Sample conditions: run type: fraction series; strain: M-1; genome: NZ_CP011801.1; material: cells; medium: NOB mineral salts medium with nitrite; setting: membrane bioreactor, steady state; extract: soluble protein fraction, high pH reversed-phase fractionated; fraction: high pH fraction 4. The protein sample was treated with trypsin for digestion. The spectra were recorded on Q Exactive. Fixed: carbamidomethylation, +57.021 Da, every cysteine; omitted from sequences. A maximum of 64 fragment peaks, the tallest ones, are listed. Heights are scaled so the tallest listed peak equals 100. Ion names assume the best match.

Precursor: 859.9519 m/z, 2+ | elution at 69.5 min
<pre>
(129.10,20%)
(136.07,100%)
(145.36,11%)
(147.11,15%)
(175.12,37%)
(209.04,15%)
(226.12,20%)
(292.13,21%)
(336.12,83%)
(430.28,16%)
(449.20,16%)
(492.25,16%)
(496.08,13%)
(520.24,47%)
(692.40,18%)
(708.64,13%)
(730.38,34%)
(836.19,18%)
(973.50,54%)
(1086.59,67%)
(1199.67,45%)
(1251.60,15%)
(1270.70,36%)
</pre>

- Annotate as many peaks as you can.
  175.12 y1 +R, 430.28 y4 +AAI, 730.38 y7 +GNE, 973.50 y9 +DK, 1086.59 y10 +L, 1199.67 y11 +I, 1270.70 y12 +A, 692.40 y13^2+ +L, 336.12 b3 +DGY, 449.20 b4 +L, 520.24 b5 +A, 136.07 imm. Y

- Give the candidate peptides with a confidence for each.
  DGYLAILDKGNEAAIR [99%]

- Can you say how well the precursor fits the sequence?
  Taking 859.9572 as the calculated m/z, the error equals -6.2 ppm.

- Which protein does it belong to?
  Putative Outer membrane chaperone Skp (NITMOv2_3538, A0A0K2GG53), residues 140 to 155.